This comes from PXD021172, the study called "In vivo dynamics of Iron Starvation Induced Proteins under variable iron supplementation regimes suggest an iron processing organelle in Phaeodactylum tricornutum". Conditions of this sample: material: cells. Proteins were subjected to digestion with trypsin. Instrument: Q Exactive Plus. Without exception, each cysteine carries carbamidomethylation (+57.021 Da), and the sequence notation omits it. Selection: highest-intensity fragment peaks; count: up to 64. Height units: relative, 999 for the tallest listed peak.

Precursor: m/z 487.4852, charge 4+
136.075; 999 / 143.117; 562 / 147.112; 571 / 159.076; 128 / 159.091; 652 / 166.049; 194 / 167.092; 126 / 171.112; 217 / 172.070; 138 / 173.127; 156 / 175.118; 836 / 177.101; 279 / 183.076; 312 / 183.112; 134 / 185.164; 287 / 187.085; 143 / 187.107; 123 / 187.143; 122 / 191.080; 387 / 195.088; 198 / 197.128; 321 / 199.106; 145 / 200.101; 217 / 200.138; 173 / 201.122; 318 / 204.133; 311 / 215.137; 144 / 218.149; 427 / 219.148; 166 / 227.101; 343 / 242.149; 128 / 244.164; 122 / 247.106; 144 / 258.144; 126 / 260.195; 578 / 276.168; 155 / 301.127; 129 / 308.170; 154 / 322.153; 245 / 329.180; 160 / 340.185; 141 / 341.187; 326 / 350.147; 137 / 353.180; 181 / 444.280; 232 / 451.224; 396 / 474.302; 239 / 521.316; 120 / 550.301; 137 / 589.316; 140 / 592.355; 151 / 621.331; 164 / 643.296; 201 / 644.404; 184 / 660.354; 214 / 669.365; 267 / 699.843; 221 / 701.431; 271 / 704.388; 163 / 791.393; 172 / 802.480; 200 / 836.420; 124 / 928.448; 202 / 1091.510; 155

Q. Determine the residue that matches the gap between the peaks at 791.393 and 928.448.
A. Spacing 137.055 -> histidine (H), residue mass 137.059.

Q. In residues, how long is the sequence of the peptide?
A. Residue count: 16.

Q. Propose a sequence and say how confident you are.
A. AQYWLGHYHMALEEAK [very strong]

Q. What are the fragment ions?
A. 147.112 (y1); 218.149 (y2); 589.316 (y5); 660.354 (y6); 791.393 (y7); 928.448 (y8); 1091.510 (y9); 643.296 (y11 2+); 699.843 (y12 2+); 200.101 (b2); 200.138 (y2-H2O); 201.122 (y2-NH3); 329.180 (y3-H2O); 183.076 (b2-NH3); 308.170 (int LGH); 136.075 (immonium Y); 159.091 (immonium W)

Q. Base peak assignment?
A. m/z 136.075 is labelled immonium Y, which refers to the immonium ion of tyrosine.

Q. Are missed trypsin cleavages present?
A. Count: 0.

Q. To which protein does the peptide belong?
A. Uncharacterized protein (PTTT1_LOCUS46883, A0A8J9SHP1), residues 12 to 27.

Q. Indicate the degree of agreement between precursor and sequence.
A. The expected m/z is 487.4859, making the error -1.4 ppm.